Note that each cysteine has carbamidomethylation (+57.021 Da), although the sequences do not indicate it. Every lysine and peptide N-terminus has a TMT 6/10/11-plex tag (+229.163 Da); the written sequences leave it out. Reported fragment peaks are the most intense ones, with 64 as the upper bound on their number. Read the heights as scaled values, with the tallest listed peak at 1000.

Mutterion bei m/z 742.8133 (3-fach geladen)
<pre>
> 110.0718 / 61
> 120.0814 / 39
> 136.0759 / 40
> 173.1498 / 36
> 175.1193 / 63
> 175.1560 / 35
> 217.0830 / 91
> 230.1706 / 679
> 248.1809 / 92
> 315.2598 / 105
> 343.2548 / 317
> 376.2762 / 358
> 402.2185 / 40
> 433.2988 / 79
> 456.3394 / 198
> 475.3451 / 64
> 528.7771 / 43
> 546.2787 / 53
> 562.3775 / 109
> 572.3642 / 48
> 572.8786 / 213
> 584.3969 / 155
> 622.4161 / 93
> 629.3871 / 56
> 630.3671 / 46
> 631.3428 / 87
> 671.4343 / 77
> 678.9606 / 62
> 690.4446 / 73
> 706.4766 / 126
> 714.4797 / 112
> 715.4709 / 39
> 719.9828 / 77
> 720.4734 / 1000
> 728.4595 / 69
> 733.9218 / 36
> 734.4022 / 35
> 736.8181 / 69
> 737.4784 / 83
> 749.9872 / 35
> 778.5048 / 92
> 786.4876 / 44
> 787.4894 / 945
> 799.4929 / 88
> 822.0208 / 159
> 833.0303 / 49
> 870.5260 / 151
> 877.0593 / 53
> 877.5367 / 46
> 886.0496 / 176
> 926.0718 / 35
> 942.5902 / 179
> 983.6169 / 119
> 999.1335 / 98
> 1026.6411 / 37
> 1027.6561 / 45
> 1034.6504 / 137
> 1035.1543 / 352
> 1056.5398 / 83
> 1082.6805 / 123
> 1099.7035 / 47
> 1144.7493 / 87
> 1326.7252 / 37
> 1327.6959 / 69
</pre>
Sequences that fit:
* LLQSGAALVKPGASVK (confidence 99%)
PTMs: only the fixed ones
Molecular formula: C93[13C]12H183N22[15N]3O26
Explained intensity: 72%
Bond coverage: 14 of 15
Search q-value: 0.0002
Protein: Ig-like domain-containing protein (A0ABK0L975)
Location: 4-19
Protein's organism: Rattus norvegicus
Stretches of unproven order: G12-A13
What each peak is: cleaved tag at 230.1706 | a1 at 315.2598 | b1 at 343.2548 | y1 at 376.2762 | b2 at 456.3394 | y2 at 475.3451 | y3 at 562.3775 | y7^2+ at 572.8786 | b3 at 584.3969 | y8^2+ at 622.4161 | b4 at 671.4343 | y9^2+ at 678.9606 | y5 at 690.4446 | y10^2+ at 714.4797 | b10^2+ at 720.4734 | b5 at 728.4595 | precursor-18^3+ at 736.8181 | y11^2+ at 749.9872 | y12^2+ at 778.5048 | y6 at 787.4894 | b6 at 799.4929 | y13^2+ at 822.0208 | b13^2+ at 833.0303 | b7 at 870.5260 | y14-17^2+ at 877.5367 | y14^2+ at 886.0496 | b15^2+ at 926.0718 | y15^2+ at 942.5902 | b8 at 983.6169 | b9 at 1082.6805 | y7 at 1144.7493

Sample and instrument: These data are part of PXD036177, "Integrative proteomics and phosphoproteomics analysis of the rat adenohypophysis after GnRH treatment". Species: Rattus norvegicus. Sample details: material: adenohypophysis; multiplexed conditions: negative control and GnRH (gonadorelin) treated. Proteins were subjected to digestion with trypsin. Instrument = Q Exactive HF; fragmentation = HCD.